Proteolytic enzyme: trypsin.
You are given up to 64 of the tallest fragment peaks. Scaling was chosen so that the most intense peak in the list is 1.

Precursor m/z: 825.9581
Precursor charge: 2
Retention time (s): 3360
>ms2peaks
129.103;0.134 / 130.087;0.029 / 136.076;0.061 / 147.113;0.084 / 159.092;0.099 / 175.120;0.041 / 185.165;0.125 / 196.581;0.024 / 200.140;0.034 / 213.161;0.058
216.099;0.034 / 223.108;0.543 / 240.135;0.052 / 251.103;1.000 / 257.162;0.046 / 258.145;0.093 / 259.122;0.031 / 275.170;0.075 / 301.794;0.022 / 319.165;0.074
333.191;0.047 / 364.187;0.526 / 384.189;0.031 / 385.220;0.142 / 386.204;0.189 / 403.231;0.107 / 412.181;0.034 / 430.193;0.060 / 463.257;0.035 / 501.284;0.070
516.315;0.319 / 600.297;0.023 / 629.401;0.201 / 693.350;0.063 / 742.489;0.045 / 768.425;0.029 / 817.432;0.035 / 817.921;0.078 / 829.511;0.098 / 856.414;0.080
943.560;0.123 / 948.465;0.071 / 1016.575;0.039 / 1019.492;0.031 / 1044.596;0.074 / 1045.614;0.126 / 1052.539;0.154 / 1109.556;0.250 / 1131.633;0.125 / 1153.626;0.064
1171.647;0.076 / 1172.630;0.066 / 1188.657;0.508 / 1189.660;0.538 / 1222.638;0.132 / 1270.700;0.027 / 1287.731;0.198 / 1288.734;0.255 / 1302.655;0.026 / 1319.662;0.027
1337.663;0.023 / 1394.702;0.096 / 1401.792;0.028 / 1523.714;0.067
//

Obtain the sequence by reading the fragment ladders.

Converting the precursor at m/z 825.9581 (2+) to neutral mass gives 1649.902 Da.

Reading the y ions from the C-terminus, with water plus a proton (19.018) as the start:
y1 147.113: +128.095 = K
y2 275.170: +128.057 = Q
y3 403.231: +128.061 = Q
y4 516.315: +113.084 = L/I
y5 629.401: +113.086 = L/I
y6 742.489: +113.088 = L/I
y7 829.511: +87.022 = S
y8 943.560: +114.049 = N
y9 1044.596: +101.036 = T
y10 1131.633: +87.037 = S
y11 1188.657: +57.024 = G
y12 1287.731: +99.074 = V
Going from the last y ion to the whole peptide (MH+): 363.18 = a stretch of undetermined residues

From a start of one proton (1.007), the b ions read from the N-terminal end:
b2 251.103: +250.096 = possibly S + Y
b3 364.187: +113.084 = L/I
b4 463.257: +99.070 = V

Reading, N- to C-terminus: [gap 250.096]LVGSTNSLLLQQK (unresolved stretches are given as masses). L stands for leucine or isoleucine, which have the same mass.

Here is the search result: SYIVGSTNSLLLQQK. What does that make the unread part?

- SY: calculated 250.095, observed 250.096
Its calculated mass is 1649.899 Da, and the precursor gives 1649.902.

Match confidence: high
Fragment annotation: 129.10 = y1-H2O, 130.09 = y1-NH3, 136.08 = imm Y, 147.11 = y1, 185.17 = internal IV-CO, 213.16 = internal IV, 216.10 = internal TN, 223.11 = a2, 251.10 = b2, 257.16 = y2-H2O, 258.15 = y2-NH3, 275.17 = y2, 364.19 = b3, 385.22 = y3-H2O, 386.20 = y3-NH3, 403.23 = y3, 463.26 = b4, 516.32 = y4, 629.40 = y5, 742.49 = y6, 829.51 = y7, 943.56 = y8, 1044.60 = y9, 1131.63 = y10, 1171.65 = y11-NH3, 1188.66 = y11, 1189.66 = y11 isotope, 1270.70 = y12-NH3, 1287.73 = y12, 1288.73 = y12 isotope